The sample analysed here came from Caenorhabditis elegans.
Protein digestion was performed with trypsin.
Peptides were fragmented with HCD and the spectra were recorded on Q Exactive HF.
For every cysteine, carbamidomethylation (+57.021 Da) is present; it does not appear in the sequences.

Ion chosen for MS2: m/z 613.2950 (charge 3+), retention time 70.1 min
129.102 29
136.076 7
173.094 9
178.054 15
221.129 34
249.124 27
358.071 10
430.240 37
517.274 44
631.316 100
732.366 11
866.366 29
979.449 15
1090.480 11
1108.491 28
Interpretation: EALLHGEEDNVNSPSAR - 90%
Mods: none
Theoretical neutral mass: 1836.8602 Da
Explained intensity: 59%
Backbone bonds with an ion: 4 of 16
From protein: DNA-directed RNA polymerase subunit (rpoa-1, G5ED21)
Residues: 1678-1694
Organism: Caenorhabditis elegans
Neutral mass: 1836.863 Da
Residues whose order the peaks leave open: E1-N10, P14-R17
What each peak is: 173.094 -> a2 | 430.240 -> y4 | 517.274 -> y5 | 631.316 -> y6 | 732.366 -> b7-H2O | 1090.480 -> b10-H2O | 1108.491 -> b10